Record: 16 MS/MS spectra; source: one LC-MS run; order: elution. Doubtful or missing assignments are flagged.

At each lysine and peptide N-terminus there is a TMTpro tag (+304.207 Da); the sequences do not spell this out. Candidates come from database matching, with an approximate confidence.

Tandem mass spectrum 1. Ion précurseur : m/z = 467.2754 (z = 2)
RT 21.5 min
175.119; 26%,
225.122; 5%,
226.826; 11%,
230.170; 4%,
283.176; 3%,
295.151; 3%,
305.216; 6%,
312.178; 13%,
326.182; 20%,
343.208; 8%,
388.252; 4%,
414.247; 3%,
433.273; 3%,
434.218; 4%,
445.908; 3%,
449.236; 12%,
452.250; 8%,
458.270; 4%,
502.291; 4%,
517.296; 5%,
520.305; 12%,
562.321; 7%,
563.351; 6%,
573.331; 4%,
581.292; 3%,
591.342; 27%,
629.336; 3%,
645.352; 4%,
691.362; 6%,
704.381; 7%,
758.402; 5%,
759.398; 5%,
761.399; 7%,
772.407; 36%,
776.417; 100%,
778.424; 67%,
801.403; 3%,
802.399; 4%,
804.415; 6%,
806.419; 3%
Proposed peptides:
1) GASAPAR 95%
Identified fragments: b4 = 591.342, y1 = 175.119, y3-NH3 = 326.182, b3 = 520.305, y3 = 343.208, a4 = 563.351, cleaved tag = 305.216, b4-H2O = 573.331, b3-H2O = 502.291, precursor-H2O 2+ = 458.270, y4 = 414.247, b2 = 433.273

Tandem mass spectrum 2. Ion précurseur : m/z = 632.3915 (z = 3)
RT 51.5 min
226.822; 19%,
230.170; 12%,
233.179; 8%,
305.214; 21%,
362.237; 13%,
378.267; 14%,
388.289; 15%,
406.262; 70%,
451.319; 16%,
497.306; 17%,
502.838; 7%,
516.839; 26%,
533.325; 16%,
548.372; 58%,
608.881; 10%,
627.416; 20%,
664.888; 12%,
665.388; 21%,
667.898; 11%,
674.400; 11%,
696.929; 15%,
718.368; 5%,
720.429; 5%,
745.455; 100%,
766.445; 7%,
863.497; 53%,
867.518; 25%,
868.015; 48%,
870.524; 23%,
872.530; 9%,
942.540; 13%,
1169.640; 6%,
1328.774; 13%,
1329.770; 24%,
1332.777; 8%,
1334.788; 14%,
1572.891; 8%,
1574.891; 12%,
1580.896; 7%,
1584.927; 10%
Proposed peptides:
1) TPPKPSMPK 99%
Identified fragments: y8 2+ = 745.455, b1 = 406.262, y2 = 548.372, y5 = 863.497, b4 2+ = 516.839, cleaved tag = 305.214, int. PPK = 627.416, y8 3+ = 497.306, y1 = 451.319, y7 2+ = 696.929, a1 = 378.267, int. PPKPSM = 942.540, b7 2+ = 674.400, b6 2+ = 608.881, y4 = 766.445

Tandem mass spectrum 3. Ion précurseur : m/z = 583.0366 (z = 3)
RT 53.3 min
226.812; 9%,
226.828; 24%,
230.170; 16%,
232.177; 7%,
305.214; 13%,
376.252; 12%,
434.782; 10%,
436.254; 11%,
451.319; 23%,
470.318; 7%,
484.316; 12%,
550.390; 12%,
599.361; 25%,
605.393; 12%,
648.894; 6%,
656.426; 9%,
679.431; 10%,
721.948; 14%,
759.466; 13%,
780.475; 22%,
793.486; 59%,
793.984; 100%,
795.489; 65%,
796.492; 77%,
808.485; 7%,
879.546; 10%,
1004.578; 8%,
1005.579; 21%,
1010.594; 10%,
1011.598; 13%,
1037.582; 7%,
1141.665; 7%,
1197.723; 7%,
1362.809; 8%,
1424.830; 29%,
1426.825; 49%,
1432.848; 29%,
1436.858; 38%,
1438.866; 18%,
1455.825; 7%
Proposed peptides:
1) MKVTEVK 99%
Identified fragments: b5 2+ = 599.361, y1 = 451.319, y4 = 780.475, cleaved tag = 305.214, y2 = 550.390, b3 2+ = 484.316, b1 = 436.254, b2 2+ = 434.782, y3 = 679.431, y5 = 879.546, y6 2+ = 656.426, b5 = 1197.723, b6 2+ = 648.894

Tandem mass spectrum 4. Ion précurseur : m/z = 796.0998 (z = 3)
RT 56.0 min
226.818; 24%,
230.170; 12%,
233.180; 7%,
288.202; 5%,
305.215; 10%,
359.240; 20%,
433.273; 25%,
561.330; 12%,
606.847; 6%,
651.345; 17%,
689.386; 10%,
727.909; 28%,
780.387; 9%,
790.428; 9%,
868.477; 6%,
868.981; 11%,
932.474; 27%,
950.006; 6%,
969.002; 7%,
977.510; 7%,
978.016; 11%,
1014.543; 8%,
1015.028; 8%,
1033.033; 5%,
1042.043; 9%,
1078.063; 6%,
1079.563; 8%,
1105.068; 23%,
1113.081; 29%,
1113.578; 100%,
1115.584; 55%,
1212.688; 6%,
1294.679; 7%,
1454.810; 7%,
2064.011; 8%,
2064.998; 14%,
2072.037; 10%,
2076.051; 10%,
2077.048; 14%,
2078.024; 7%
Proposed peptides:
1) QQQQDLEKEYEAIR 99%
Identified fragments: y9 2+ = 727.909, b5 = 932.474, b1 = 433.273, y3 = 359.240, y5 = 651.345, b2 = 561.330, b9 2+ 13C = 868.981, y13 2+ 13C = 978.016, b3 = 689.386, cleaved tag = 305.215, y6 = 780.387, precursor-NH3 3+ = 790.428, y13 2+ = 977.510, y13-NH3 2+ = 969.002, y9 = 1454.810, b10 2+ = 950.006, b9 2+ = 868.477, y7 2+ = 606.847, y7 = 1212.688, y2 = 288.202

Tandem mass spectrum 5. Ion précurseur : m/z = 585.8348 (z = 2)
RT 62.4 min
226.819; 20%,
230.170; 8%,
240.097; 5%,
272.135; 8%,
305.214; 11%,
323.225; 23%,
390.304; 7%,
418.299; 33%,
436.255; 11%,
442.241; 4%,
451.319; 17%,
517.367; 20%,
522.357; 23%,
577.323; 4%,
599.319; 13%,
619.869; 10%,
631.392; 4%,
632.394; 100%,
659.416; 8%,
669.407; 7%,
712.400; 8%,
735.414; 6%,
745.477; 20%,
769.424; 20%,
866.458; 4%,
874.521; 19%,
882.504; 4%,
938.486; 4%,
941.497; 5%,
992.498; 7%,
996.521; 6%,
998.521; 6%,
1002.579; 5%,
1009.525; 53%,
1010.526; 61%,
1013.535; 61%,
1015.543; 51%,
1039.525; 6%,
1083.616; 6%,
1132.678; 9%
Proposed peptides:
1) MYLGLNR 90%
Identified fragments: b4 = 769.424, b2 = 599.319, cleaved tag = 305.214, b1 = 436.255, b3 = 712.400, y2-NH3 = 272.135, y6 = 735.414, b5 = 882.504, y4-NH3 = 442.241, precursor-NH3 2+ = 577.323

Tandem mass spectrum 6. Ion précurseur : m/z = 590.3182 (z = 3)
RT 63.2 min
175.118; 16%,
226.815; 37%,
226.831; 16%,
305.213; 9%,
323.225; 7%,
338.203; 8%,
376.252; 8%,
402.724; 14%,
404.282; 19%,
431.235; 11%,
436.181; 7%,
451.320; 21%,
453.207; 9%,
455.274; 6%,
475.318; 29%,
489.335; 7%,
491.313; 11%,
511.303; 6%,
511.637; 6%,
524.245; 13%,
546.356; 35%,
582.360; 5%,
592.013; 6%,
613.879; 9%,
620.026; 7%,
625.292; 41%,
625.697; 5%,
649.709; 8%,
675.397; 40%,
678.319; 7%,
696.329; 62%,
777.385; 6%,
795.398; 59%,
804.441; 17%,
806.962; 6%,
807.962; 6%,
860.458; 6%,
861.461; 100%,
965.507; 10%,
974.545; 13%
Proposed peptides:
1) VAAEEGIVATAYDR 99%
Identified fragments: b6 = 861.461, y6 = 696.329, y7 = 795.398, y5 = 625.292, b4 = 675.397, b3 = 546.356, b2 = 475.318, b1 = 404.282, b5 = 804.441, y1 = 175.118, y4 = 524.245, b7 = 974.545, y9 = 965.507, cleaved tag = 305.213, y3 = 453.207, y6-H2O = 678.319, y3-NH3 = 436.181, y7-H2O = 777.385

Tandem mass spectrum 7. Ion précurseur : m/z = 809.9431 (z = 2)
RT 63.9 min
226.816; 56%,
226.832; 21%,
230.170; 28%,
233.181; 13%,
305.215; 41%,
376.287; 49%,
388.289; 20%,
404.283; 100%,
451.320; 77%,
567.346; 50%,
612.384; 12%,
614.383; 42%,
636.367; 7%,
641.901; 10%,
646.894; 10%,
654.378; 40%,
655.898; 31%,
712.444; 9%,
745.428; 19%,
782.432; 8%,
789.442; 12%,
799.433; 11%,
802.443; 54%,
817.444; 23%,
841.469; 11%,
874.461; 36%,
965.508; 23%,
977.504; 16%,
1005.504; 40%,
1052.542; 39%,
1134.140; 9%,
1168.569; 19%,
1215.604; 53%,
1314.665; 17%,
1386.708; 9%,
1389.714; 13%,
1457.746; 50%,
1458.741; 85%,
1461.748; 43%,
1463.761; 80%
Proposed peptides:
1) VYSYGMYK 99%
Identified fragments: b1 = 404.283, y1 = 451.320, y4 = 802.443, y7 = 1215.604, b2 = 567.346, a1 = 376.287, y2 = 614.383, cleaved tag = 305.215, b3 = 654.378, b6 = 1005.504, y6 = 1052.542, b5 = 874.461, b4 = 817.444, y5 = 965.508, b7 = 1168.569, y3 = 745.428, a6 = 977.504, a4 = 789.442, b4-H2O = 799.433, b3-H2O = 636.367

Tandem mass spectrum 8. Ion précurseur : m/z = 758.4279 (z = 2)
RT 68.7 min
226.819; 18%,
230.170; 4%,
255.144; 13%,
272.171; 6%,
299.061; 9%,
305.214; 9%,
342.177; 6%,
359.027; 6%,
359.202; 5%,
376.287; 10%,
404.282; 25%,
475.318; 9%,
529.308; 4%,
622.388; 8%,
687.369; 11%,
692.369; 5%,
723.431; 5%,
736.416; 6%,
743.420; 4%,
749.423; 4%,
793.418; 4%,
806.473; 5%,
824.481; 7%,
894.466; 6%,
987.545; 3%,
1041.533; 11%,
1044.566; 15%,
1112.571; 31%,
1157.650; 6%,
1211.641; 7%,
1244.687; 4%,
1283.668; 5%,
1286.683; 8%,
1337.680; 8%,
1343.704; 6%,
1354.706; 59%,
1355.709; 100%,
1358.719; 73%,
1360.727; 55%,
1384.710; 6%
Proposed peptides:
1) VAFTTYGISPR 99%
Identified fragments: y10 = 1112.571, b1 = 404.282, b7 = 1044.566, y2-NH3 = 255.144, y9 = 1041.533, a1 = 376.287, cleaved tag = 305.214, b2 = 475.318, b3 = 622.388, b5 = 824.481, y8 = 894.466, y2 = 272.171, y3-NH3 = 342.177, b8 = 1157.650, b5-H2O = 806.473, y6 = 692.369, b4 = 723.431, y3 = 359.202, y7 = 793.418, b9 = 1244.687, precursor-H2O 2+ = 749.423, y5 = 529.308, b6 = 987.545

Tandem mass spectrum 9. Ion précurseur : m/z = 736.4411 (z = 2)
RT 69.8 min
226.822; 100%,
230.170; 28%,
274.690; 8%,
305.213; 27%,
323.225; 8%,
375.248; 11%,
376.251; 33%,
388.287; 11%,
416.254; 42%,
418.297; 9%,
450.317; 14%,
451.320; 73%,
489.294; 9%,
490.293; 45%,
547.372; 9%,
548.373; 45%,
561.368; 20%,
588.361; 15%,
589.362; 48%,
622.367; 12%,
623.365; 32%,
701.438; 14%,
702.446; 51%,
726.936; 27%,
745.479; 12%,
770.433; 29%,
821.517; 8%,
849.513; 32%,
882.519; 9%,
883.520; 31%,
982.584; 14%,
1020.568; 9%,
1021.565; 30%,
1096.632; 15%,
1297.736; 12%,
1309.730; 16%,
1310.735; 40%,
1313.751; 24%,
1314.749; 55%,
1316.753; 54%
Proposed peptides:
1) ANVLFGDK 99%
Identified fragments: y1 = 451.320, b4 = 702.446, b3 = 589.362, b2 = 490.293, b1 = 376.251, y3 = 623.365, b5 = 849.513, y5 = 883.520, b7 = 1021.565, y4 = 770.433, cleaved tag = 305.213, a3 = 561.368, y7 = 1096.632, y6 = 982.584, a5 = 821.517

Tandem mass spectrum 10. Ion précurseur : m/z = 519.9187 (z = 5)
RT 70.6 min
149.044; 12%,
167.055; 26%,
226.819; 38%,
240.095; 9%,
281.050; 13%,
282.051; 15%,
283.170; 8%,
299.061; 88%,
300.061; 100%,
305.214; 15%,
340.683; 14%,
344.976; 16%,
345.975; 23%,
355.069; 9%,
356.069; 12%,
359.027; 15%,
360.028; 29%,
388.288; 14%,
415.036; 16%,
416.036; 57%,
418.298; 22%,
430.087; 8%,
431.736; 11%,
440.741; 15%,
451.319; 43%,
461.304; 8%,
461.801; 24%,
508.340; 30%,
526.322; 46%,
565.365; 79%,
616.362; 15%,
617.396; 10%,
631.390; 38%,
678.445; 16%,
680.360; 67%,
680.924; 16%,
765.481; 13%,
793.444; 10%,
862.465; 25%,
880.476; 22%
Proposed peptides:
1) ANKEPLVLGITGTGGAGK 90%
Identified fragments: b4 2+ = 526.322, y1 = 451.319, b6 2+ = 631.390, y2 = 508.340, b3 2+ = 461.801, b7 2+ = 680.924, cleaved tag = 305.214
Probable second peptide in the scan: LM[+15.9949]DLSINK (3+, m/z 519.98): y2 = 565.365, y3 = 678.445, b3 = 680.360, y4 = 765.481, b4 = 793.444, b5 = 880.476

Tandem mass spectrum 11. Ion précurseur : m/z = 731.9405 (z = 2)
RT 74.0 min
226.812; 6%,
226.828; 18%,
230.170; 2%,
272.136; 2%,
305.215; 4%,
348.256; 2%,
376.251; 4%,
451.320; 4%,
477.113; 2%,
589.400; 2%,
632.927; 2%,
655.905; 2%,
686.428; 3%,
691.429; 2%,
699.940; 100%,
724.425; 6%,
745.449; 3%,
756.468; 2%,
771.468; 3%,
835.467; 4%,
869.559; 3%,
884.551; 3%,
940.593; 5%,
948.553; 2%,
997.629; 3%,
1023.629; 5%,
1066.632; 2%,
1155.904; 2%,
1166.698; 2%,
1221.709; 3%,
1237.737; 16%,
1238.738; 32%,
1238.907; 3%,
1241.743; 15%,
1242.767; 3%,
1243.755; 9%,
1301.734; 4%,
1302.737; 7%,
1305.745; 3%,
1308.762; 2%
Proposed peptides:
1) AM[+15.9949]AIQLIINR 90%
Identified fragments: precursor-CH4SO 2+ = 699.940, y8 = 940.593, y9-CH4SO = 1023.629, b1 = 376.251, cleaved tag = 305.215, b5 = 835.467, b6-CH4SO = 884.551, b5-CH4SO = 771.468, y7 = 869.559, y6 = 756.468, y2-NH3 = 272.136, a1 = 348.256, b6 = 948.553

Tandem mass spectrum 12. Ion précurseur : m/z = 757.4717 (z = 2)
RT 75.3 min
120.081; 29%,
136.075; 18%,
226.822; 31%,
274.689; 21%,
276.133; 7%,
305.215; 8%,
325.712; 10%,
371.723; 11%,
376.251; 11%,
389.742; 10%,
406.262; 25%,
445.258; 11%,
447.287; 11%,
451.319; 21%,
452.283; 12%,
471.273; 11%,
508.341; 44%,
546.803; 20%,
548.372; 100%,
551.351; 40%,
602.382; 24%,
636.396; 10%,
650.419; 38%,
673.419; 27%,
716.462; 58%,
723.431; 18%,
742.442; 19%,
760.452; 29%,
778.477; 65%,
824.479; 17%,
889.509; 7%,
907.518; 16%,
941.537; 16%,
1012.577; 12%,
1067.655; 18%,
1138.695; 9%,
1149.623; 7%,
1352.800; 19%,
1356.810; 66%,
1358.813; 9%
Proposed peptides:
1) AAPVLGIALTQR 60%
Identified fragments: y10 = 1067.655, b1 = 376.251, b2 = 447.287, y11 = 1138.695, cleaved tag = 305.215
Probable second peptide in the scan: FVVQYATDSMTSQGK (3+, m/z 757.40): y1 = 451.319, y2 = 508.341, b2 = 551.351, y3 = 636.396, b3 = 650.419, y4 = 723.431, b4 = 778.477, y5 = 824.479, b5 = 941.537, b6 = 1012.577

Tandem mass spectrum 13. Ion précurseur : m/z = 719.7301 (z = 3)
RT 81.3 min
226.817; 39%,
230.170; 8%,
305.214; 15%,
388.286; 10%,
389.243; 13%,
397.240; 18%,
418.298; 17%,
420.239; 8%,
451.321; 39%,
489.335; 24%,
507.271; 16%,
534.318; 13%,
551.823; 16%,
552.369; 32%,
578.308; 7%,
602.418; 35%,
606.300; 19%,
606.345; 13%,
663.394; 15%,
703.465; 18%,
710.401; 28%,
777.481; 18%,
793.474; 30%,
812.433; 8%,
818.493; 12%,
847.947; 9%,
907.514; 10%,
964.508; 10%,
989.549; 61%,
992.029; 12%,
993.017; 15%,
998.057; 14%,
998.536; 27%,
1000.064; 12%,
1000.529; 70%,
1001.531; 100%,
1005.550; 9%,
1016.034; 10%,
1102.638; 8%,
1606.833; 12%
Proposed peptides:
1) SAAPSFFRPQLISFER 90%
Identified fragments: y8 = 989.549, cleaved tag = 305.214, b3 = 534.318, b15 2+ = 992.029, y13-NH3 = 1606.833, y14 2+ = 847.947, y13 2+ = 812.433

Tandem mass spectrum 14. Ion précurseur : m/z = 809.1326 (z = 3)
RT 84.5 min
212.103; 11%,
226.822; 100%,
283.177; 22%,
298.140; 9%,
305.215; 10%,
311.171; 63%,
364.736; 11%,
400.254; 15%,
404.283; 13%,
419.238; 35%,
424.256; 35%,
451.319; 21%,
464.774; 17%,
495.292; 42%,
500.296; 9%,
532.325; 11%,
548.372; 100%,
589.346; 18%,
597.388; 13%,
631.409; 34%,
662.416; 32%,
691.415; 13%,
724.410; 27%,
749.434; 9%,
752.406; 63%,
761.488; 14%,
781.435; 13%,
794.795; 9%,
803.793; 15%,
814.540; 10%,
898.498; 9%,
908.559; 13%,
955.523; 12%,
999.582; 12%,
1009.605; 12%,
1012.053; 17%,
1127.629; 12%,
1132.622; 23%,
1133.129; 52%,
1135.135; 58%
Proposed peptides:
1) VINPAEAIVNLNLAEQTRR 60%
Identified fragments: b3 = 631.409, b1 = 404.283, b7 = 999.582, cleaved tag = 305.215, y13 2+ = 749.434

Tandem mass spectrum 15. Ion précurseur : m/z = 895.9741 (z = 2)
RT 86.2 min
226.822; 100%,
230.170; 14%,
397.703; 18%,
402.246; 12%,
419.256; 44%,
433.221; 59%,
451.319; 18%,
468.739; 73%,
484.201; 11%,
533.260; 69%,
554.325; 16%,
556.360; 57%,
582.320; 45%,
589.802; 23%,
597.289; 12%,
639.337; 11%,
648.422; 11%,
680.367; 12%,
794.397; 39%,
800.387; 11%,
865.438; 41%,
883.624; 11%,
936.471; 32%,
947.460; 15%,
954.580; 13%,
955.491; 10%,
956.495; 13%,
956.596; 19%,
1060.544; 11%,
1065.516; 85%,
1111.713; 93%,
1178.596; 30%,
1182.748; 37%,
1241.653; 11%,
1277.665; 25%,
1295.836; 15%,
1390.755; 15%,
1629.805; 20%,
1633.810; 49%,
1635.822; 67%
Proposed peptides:
1) NMSYFLISELNR 60%
2) NMSYFLLSELNR 30%
Mass alone cannot separate the I and L versions.
Identified fragments, assuming the first: b1 = 419.256, b5 = 947.460, y3 = 402.246, b4 = 800.387, b6 = 1060.544, y10 = 1241.653
Probable second peptide in the scan: NYPDAAELVLLAPMKK (3+, m/z 895.87): y1 = 451.319, b2 = 582.320, b4 = 794.397, b5 = 865.438, y2 = 883.624, b6 = 936.471, b7 = 1065.516, y4 = 1111.713, b8 = 1178.596, y5 = 1182.748, b9 = 1277.665, y6 = 1295.836, b10 = 1390.755

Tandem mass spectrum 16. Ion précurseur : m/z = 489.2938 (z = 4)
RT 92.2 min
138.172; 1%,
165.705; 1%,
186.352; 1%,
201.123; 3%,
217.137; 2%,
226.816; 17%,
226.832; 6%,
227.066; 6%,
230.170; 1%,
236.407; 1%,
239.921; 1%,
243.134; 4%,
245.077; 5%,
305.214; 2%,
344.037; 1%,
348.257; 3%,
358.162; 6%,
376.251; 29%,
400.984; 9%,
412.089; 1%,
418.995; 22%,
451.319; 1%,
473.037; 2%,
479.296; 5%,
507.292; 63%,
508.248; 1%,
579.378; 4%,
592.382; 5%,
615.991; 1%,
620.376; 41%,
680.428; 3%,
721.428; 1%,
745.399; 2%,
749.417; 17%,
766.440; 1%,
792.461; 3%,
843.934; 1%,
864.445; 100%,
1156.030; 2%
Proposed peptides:
1) AMLEDIAILTGAK 99%
Identified fragments: b5 = 864.445, b2 = 507.292, b3 = 620.376, b1 = 376.251, b4 = 749.417, int. LED = 358.162, int. ED-H2O = 227.066, int. ED = 245.077, a3 = 592.382, a2 = 479.296, int. LE = 243.134, y3 = 579.378, a1 = 348.257, y4 = 680.428, cleaved tag = 305.214, a4 = 721.428, y1 = 451.319

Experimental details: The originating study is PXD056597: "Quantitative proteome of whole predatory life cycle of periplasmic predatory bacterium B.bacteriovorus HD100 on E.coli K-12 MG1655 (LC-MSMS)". The origin of the sample is Bdellovibrio bacteriovorus HD100. The sample: strain: HD100 and K-12 MG1655; material: cell pellet; genotype: wild type; medium: Ca/HEPES buffer. Peptides were generated by digestion with trypsin. The mass spectrometer used for acquisition was Orbitrap Fusion Lumos.